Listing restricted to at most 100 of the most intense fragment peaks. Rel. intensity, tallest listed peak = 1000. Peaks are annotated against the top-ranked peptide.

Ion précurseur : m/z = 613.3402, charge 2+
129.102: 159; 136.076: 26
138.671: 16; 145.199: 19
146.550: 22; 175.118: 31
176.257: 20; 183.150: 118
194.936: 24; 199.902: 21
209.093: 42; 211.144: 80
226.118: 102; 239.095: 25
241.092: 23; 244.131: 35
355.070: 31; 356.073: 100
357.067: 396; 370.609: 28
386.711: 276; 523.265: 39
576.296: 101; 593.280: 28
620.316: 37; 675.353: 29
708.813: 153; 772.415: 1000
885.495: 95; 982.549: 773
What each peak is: y(1) at 175.12, y(6) at 576.30, y(7) at 675.35, y(8) at 772.42, y(8)++ at 386.71, y(9) at 885.50, y(10) at 982.55, b(2) at 244.13, b(2)-H2O at 226.12, internal PL-CO at 183.15, internal PL at 211.14
Top hit: DKPLPVAMGAAR - 98%
Calculated monoisotopic mass: 1224.6649 Da
Matched intensity: 69%
Cleavages seen: 6 of 11
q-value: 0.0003
Observed mass: 1224.666 Da

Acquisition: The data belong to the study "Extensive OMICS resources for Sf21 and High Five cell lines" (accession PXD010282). Species in the dataset: Spodoptera frugiperda and Trichoplusia ni. The sample: strain: High Five; material: cells; extract: tryptic peptides, high pH reversed-phase prefractionated; method: MaxQuant Andromeda peak list, HCD FTMS. Cleaved with trypsin. Peaks come from MaxQuant's processed lists, in which most multiply charged fragments are given as 1+.